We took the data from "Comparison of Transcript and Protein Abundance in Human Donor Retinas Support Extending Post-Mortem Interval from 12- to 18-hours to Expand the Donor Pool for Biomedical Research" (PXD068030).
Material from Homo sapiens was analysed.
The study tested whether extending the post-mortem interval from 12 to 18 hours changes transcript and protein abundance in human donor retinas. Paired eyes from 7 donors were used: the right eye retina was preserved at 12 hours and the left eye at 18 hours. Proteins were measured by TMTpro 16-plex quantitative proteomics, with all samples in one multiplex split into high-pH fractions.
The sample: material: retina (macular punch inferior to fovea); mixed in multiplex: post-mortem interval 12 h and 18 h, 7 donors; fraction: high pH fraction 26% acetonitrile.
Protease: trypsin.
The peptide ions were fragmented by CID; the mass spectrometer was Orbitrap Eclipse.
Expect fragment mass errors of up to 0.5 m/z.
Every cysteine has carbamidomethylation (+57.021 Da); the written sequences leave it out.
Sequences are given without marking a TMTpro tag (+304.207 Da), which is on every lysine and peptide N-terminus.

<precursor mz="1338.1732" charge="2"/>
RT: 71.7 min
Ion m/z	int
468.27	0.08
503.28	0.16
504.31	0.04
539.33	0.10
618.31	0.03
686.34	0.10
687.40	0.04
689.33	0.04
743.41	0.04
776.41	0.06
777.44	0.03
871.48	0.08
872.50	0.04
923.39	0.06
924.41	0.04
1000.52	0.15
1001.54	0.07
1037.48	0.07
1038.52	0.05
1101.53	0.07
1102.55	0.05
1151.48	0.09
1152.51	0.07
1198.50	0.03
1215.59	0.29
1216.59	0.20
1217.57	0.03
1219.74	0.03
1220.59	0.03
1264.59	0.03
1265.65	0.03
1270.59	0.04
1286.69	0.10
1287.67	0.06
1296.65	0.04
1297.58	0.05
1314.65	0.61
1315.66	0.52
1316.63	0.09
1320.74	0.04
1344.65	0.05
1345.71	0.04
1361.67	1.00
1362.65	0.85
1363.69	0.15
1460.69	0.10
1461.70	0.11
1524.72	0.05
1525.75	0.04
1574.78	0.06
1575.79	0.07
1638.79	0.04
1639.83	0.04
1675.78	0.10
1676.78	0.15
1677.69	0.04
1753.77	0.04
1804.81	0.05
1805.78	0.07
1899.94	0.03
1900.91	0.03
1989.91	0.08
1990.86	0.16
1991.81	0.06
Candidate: YAFGQETNVPLNNFSADQVTR
Posterior probability: 99%
Other contenders: none
Calculated monoisotopic mass: 2674.3312 Da
Precursor mass error: +0.2 ppm
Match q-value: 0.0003
Protein match: NADH dehydrogenase [ubiquinone] 1 alpha subcomplex subunit 2 (NDUFA2, O43678)
Position in protein: 69-89
Precursor neutral mass: 2674.332 Da
Residues the ladder does not order: Q18-R21
Labelled peaks:
503.28 → y4
618.31 → y5
689.33 → y6
776.41 → y7
923.39 → y8
1037.48 → y9
1151.48 → y10
1264.59 → y11
1361.67 → y12
1460.69 → y13
1574.78 → y14
1675.78 → y15
1804.81 → y16
1989.91 → y18
468.27 → b1
539.33 → b2
686.34 → b3
743.41 → b4
871.48 → b5
1000.52 → b6
1101.53 → b7
1215.59 → b8
1314.65 → b9
1524.72 → b11
1638.79 → b12
1899.94 → b14
1344.65 → y12-NH3
1198.50 → b8-NH3
1296.65 → b9-H2O
1297.58 → b9-NH3
1286.69 → a9
504.31 → y4 isotope
687.40 → b3 isotope
777.44 → y7 isotope
872.50 → b5 isotope
924.41 → y8 isotope
1001.54 → b6 isotope
1038.52 → y9 isotope
1102.55 → b7 isotope
1152.51 → y10 isotope
1216.59 → b8 isotope
1315.66 → b9 isotope
1345.71 → y12-NH3 isotope
1362.65 → y12 isotope
1461.70 → y13 isotope
1525.75 → b11 isotope
1575.79 → y14 isotope
1639.83 → b12 isotope
1805.78 → y16 isotope
1900.91 → b14 isotope